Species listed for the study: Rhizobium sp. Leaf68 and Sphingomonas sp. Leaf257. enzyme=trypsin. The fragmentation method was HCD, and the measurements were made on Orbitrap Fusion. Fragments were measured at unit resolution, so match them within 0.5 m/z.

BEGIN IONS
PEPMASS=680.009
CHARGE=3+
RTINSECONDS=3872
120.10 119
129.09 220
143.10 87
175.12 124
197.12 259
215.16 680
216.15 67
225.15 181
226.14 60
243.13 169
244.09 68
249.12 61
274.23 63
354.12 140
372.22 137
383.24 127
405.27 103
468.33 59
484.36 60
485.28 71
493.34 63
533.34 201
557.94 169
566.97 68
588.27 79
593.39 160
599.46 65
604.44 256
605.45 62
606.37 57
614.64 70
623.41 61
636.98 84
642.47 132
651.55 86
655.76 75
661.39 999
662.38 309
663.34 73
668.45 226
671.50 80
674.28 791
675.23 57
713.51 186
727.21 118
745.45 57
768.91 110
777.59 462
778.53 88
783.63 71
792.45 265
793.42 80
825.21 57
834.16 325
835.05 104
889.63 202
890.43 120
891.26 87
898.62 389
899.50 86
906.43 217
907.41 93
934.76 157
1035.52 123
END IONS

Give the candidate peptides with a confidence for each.
EIELKDKFENMGAQMVR
Probability: 99%

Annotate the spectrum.
ion	m/z
imm. F	120.10
y1+	175.12
a2+	215.16
b2-H2O+	225.15
b2+	243.13
y2+	274.23
b3-H2O+	354.12
b3+	372.22
y3+	405.27
b4+	485.28
b8-H2O++	493.34
y4+	533.34
b9-H2O++	557.94
b9++	566.97
y5+	604.44
y5+ isotope	605.45
y11++	655.76
y6+	661.39
y6+ isotope	662.38
prec-H2O+++	674.28
y12++	713.51
y13++	777.59
y7+	792.45
y7+ isotope	793.42
y14++	834.16
y15-H2O++	889.63
y15++	898.62
y8+	906.43
y8+ isotope	907.41
y9+	1035.52

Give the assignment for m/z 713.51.
The ion y12++ gives the peak at m/z 713.51; it corresponds to the last 12 residues (DKFENMGAQMVR), charge 2+.

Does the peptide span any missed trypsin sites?
Cleavage did not occur after K5 and K7; the total is 2.

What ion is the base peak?
The peak at m/z 661.39 comes from y6+, that is, the last 6 residues (GAQMVR), charge 1+.